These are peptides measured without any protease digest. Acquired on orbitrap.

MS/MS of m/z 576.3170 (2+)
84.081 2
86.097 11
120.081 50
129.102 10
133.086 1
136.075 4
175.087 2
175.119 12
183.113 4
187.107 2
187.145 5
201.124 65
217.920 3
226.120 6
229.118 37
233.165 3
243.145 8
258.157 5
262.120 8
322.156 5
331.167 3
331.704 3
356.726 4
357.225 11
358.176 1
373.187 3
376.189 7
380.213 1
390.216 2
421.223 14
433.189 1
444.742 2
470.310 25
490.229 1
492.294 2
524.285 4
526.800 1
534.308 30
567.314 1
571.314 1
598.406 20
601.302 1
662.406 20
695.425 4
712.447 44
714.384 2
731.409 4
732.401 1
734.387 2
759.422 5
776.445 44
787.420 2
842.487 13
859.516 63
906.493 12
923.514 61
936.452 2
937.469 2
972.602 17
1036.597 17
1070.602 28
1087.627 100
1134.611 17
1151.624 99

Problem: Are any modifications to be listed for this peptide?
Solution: Yes, as follows: oxidation on M8.

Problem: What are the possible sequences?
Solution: {"DLFNKLVM(+15.99)R": "99%"}

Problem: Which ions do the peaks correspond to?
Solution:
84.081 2 imm. K-NH3
86.097 11 imm. L/I
120.081 50 imm. F
129.102 10 ?
133.086 1 ?
136.075 4 ?
175.087 2 ?
175.119 12 y1
183.113 4 ?
187.107 2 ?
187.145 5 ?
201.124 65 a2
217.920 3 ?
226.120 6 ?
229.118 37 b2
233.165 3 ?
243.145 8 int. NK
258.157 5 y2-CH4SO
262.120 8 int. FN
322.156 5 y2
331.167 3 ?
331.704 3 y5++
356.726 4 ?
357.225 11 y3-CH4SO
358.176 1 b3-H2O
373.187 3 ?
376.189 7 b3
380.213 1 y6-NH3++
390.216 2 int. FNK
421.223 14 y3
433.189 1 ?
444.742 2 ?
470.310 25 y4-CH4SO
490.229 1 b4
492.294 2 ?
524.285 4 ?
526.800 1 ?
534.308 30 y4
567.314 1 precursor-H2O++
571.314 1 ?
598.406 20 y5-CH4SO
601.302 1 b5-NH3
662.406 20 y5
695.425 4 ?
712.447 44 y6-CH4SO
714.384 2 b6-NH3
731.409 4 b6
732.401 1 ?
734.387 2 ?
759.422 5 y6-NH3
776.445 44 y6
787.420 2 ?
842.487 13 ?
859.516 63 y7-CH4SO
906.493 12 y7-NH3
923.514 61 y7
936.452 2 ?
937.469 2 ?
972.602 17 y8-CH4SO
1036.597 17 y8
1070.602 28 ?
1087.627 100 ?
1134.611 17 ?
1151.624 99 precursor